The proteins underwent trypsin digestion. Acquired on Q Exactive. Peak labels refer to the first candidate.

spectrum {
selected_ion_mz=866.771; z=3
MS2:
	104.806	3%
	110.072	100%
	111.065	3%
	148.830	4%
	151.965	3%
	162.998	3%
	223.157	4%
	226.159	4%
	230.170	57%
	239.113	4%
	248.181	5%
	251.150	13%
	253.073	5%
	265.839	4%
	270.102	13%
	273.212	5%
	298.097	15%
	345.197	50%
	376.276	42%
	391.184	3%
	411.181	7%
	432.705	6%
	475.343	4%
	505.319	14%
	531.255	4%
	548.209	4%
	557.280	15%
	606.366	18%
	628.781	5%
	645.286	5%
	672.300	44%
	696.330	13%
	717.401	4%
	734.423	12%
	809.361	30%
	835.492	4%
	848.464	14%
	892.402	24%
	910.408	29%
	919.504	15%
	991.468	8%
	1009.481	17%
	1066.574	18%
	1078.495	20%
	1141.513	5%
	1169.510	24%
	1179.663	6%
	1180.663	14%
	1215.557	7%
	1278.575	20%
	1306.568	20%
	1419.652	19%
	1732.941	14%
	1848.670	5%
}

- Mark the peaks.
  y1 +K(tmt) 376.276; y2 +E 505.319; y3 +T 606.366; y4 +Q 734.423; y5 +N 848.464; y6 +A 919.504; y7 +F 1066.574; y8 +L 1179.663; b1 +(tmt)-D 345.197; b3 +PD 557.280; b4 +D 672.300; b5 +H 809.361; b6 +T 910.408; b7 +V 1009.481; b8 +C(cam) 1169.510; b9 +H 1306.568; b10 +L 1419.652; y4-NH3 717.401; b6-H2O 892.402; b7-H2O 991.468; a8 1141.513; a9 1278.575; int HL-CO 223.157; int HT 239.113; int HL 251.150; int C(cam)H-CO 270.102; int C(cam)H 298.097; int C(cam)HL 411.181; H immonium 110.072; whole tag 230.170

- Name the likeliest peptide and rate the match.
  - (tmt)-DPDDHTVC(cam)HLLFANQTEK(tmt) (confidence 0.99)